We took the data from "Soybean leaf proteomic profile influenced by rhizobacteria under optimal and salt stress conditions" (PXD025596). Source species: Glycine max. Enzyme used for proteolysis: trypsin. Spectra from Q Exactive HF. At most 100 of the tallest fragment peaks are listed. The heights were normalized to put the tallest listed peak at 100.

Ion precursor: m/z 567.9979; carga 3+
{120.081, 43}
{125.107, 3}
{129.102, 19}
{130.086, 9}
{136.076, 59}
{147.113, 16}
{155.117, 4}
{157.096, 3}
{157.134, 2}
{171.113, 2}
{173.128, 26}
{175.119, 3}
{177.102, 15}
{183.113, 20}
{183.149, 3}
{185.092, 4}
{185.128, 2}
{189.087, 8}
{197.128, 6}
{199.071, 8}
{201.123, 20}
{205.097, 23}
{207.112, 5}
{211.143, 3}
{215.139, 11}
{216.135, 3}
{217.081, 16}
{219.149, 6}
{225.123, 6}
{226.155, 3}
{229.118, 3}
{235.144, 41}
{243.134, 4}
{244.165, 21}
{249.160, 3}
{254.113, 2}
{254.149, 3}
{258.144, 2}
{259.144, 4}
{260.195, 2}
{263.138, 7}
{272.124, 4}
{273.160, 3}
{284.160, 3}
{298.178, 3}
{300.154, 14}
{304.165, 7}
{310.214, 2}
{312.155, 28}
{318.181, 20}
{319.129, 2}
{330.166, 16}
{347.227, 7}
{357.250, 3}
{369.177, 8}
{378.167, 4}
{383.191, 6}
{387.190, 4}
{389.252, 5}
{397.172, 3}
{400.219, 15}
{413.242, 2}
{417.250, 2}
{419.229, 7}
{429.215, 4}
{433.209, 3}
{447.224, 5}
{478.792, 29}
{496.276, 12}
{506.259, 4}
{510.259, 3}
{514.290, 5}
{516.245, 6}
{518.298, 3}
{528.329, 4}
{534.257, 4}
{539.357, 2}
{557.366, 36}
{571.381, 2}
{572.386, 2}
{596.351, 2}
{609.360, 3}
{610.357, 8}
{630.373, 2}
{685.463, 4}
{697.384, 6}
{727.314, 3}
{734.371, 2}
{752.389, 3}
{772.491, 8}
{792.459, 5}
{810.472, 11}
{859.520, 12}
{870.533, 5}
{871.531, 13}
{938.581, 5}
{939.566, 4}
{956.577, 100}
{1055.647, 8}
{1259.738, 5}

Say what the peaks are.
147.113 [y1]; 260.195 [y2]; 347.227 [y3]; 557.366 [y5]; 685.463 [y6]; 772.491 [y7]; 859.520 [y8]; 956.577 [y9]; 478.792 [y9(2+)]; 1055.647 [y10]; 528.329 [y10(2+)]; 1259.738 [y12]; 630.373 [y12(2+)]; 201.123 [b2]; 330.166 [b3]; 129.102 [y1-H2O]; 130.086 [y1-NH3]; 539.357 [y5-H2O]; 183.113 [b2-H2O]; 312.155 [b3-H2O]; 173.128 [a2]; 157.096 [int. PS-CO]; 171.113 [int. LG]; 177.102 [int. GF-CO]; 183.149 [int. PI-CO]; 185.092 [int. PS]; 189.087 [int. SE-CO]; 197.128 [int. VP]; 199.071 [int. SE-H2O]; 205.097 [int. GF]; 211.143 [int. PI]; 215.139 [int. EL-CO]; 216.135 [int. SK]; 217.081 [int. SE]; 225.123 [int. EL-H2O]; 226.155 [int. KP]; 243.134 [int. EL]; 254.113 [int. PSS-H2O]; 272.124 [int. PSS]; 284.160 [int. VPS]; 298.178 [int. PIS]; 300.154 [int. ELG]; 304.165 [int. GFV]; 318.181 [int. LGF]; 387.190 [int. SELG]; 400.219 [int. PSSK]; 417.250 [int. LGFV]; 447.224 [int. ELGF]; 610.357 [int. PSSKPI]; 120.081 [imm. F]

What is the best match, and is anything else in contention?
LSELGFVPSSKPISIK 0.99
Likely interfering peptide: YVDAILTIPK (2+, m/z 566.83): 244.165 [y2]; 263.138 [b2]; 357.250 [y3]; 378.167 [b3]; 571.381 [y5]; 870.533 [y8]